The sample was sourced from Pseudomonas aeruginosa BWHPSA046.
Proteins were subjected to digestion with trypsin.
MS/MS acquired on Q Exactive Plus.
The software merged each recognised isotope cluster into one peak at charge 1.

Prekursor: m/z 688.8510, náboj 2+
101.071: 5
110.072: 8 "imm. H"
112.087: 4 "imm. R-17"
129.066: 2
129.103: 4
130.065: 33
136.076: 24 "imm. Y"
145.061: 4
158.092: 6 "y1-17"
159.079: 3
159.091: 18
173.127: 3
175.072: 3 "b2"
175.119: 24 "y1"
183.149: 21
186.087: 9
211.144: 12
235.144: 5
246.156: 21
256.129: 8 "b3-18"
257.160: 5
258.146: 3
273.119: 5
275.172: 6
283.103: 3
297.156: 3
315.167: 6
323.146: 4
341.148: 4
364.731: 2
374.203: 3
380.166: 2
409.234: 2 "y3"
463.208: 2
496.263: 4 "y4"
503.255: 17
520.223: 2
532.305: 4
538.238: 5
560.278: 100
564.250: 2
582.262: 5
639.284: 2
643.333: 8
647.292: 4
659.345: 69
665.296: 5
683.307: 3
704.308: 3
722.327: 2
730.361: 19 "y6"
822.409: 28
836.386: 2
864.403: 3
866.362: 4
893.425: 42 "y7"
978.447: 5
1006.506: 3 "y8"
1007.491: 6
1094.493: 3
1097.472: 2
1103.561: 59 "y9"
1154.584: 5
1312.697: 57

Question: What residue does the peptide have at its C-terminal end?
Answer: Arginine (R).

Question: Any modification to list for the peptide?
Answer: None to report.

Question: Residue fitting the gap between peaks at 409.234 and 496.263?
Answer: That is a gap of 87.029, so it matches serine (S) (residue mass 87.032).

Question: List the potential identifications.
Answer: SSVPIYAYSPHR (prob. 0.99)

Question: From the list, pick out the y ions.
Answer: y1, y3, y4, y6, y7, y8 and y9.

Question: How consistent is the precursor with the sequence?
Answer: The theoretical value, m/z 688.8515, yields a relative error of -0.7 ppm.

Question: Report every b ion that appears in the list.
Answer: b2.